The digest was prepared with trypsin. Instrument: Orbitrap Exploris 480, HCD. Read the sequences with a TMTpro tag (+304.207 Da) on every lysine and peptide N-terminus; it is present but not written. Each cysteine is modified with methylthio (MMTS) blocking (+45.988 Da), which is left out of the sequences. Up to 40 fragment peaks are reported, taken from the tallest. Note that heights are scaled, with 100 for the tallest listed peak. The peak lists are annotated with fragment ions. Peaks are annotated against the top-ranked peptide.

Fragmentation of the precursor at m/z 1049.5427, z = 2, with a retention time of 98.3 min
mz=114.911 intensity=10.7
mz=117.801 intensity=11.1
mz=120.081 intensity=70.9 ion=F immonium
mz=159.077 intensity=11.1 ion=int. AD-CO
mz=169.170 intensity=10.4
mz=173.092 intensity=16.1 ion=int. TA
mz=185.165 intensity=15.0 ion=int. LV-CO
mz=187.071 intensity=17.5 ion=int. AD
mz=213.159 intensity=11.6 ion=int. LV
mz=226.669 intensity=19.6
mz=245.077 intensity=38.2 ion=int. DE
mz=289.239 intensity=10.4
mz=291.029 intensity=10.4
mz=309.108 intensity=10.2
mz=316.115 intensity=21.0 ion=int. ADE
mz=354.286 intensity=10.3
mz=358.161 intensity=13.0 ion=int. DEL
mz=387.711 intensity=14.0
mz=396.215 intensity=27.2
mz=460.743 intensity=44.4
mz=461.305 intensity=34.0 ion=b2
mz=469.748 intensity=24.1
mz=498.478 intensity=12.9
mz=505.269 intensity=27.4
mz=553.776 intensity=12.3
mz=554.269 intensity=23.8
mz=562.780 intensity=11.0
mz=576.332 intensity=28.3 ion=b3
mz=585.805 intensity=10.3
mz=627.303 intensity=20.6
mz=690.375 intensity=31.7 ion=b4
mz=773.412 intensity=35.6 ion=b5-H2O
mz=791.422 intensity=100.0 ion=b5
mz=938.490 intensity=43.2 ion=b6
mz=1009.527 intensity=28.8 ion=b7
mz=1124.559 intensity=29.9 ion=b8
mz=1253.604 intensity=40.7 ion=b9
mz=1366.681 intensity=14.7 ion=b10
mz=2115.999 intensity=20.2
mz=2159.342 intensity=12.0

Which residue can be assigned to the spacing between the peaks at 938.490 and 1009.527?
A difference of 71.037 is observed; it matches alanine (A), residue mass 71.037.

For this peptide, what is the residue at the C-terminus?
L/I = leucine or isoleucine.

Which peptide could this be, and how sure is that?
1. GVDNTFADELVELSTAL: 0.99

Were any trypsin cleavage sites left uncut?
Missed cleavages: none.

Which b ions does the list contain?
b2, b3, b4, b5, b6, b7, b8, b9 and b10.